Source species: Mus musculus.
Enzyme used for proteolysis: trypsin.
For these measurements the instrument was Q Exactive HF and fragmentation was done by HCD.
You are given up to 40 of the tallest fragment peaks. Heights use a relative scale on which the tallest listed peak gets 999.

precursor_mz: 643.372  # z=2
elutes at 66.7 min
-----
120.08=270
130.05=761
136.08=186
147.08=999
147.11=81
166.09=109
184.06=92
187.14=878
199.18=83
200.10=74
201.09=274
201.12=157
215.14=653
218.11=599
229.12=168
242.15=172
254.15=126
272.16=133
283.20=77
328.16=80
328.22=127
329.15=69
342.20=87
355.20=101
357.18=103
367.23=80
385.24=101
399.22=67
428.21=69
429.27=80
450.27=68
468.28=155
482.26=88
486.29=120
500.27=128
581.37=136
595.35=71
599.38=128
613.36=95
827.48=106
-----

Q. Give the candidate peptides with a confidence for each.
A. TLLTGLLDLQAQ
Assignment confidence: 0.99

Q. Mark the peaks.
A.
130.05	y1-NH3
147.08	y1
187.14	a2
200.10	y2-H2O
201.09	y2-NH3
201.12	internal LD-CO
215.14	b2
218.11	y2
229.12	internal LD
242.15	internal LQ
254.15	internal LTG-H2O
272.16	internal LTG
328.16	y3-H2O
328.22	b3
329.15	y3-NH3
342.20	internal LLD
357.18	internal DLQ
385.24	internal LLTG
399.22	internal GLLD
428.21	internal DLQA
429.27	b4
468.28	b5-H2O
486.29	b5
581.37	b6-H2O
599.38	b6
827.48	b8

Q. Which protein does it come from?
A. 4-aminobutyrate aminotransferase, mitochondrial (Abat, P61922), residues 414 to 425.

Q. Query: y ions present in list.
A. y1 and y2.

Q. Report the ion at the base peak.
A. m/z 147.08 is assigned as y1, that is, the last residue (Q), charge 1+.

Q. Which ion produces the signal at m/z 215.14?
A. For m/z 215.14, the assignment is b2: the first 2 residues (TL), charge 1+.